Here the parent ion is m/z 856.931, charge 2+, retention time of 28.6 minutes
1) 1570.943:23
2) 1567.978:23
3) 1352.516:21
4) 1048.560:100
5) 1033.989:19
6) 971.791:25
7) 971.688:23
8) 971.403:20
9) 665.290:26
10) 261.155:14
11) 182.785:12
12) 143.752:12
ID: FPEYQPDYSVIINK
Est. probability: 60%
Could also be: none of these 40%
Annotated peaks: y2 (261.155), b5 (665.290), y9 (1048.560)

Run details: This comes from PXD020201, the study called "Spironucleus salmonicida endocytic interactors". The specimen is from Spironucleus salmonicida. Sample details: extract: native anti-HA co-immunoprecipitation eluate. Proteolysis was carried out with trypsin. The instrument was Orbitrap Fusion Lumos.